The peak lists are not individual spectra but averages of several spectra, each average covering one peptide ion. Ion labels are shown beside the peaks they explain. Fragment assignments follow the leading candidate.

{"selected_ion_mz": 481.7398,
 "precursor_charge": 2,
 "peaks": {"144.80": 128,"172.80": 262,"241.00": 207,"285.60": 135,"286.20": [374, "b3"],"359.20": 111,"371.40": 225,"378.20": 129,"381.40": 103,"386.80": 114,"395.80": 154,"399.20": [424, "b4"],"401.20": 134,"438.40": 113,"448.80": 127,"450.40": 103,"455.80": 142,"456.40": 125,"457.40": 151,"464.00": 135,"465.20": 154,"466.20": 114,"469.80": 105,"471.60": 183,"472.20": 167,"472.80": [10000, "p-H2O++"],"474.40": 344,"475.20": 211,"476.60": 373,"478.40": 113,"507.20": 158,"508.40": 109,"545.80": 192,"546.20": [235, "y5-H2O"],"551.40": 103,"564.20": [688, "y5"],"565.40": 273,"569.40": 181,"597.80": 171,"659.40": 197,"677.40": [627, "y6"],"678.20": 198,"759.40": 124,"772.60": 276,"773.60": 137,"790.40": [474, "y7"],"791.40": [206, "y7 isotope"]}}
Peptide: GDIIGANM(ox)R (confidence 98%)
Elemental formula: C38H67N13O14S
Monoisotopic mass: 961.4651 Da
Share of listed intensity explained: 67%
Order not fixed by the main ion series: G1-D2, G5-R9

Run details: Sample from Danio rerio. The technique used to fragment the peptides was CID. The fragment scans are low resolution (about ±0.5 m/z).